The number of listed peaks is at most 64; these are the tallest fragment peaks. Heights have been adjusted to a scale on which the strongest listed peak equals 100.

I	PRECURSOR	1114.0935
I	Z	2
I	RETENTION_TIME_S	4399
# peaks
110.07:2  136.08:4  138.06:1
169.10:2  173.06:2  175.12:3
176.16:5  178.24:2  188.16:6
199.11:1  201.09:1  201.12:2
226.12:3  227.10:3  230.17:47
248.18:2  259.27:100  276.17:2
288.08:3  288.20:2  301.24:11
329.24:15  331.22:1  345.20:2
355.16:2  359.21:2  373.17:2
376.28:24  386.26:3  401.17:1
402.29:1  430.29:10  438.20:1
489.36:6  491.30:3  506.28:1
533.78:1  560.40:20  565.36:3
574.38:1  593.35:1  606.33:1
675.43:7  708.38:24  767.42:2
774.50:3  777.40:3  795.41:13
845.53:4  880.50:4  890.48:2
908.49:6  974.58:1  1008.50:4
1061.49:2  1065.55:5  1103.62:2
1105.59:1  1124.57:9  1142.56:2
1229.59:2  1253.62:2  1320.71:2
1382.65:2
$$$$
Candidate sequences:
#1 [TMT6plex]-VTYDSITDEEAVDALK[TMT6plex] (very high)
Modifications: a TMT 6/10/11-plex tag on the N-terminus and a TMT 6/10/11-plex tag on K16
Precursor mass error: +2.3 ppm
Share of listed intensity explained: 56%
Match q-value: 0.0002
Source protein: Tryptophan synthase beta chain (trpB, P07600)
Species: Bacillus subtilis
Observed mass: 2226.172 Da
Residues whose order the peaks leave open: T7-D8
Peak assignments:
y1: 376.28
y2: 489.36
y3: 560.40
y4: 675.43
y5: 774.50
y6: 845.53
y7: 974.58
y8: 1103.62
b1: 329.24
b2: 430.29
b3: 593.35
b4: 708.38
b5: 795.41
b6: 908.49
b8: 1124.57
b9: 1253.62
b10: 1382.65
b5-H2O: 777.40
b6-H2O: 890.48
a1: 301.24
a2: 402.29
a3: 565.36
a5: 767.42
a6: 880.50
prec-NH3²⁺: 1105.59
internal EA: 201.09
internal SI: 201.12
imm. Y: 136.08
intact tag: 230.17

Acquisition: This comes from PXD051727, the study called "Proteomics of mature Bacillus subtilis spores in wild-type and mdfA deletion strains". Material from Bacillus subtilis PY79 was analysed. Protease for the digest: trypsin. The mass spectrometer was Orbitrap Fusion.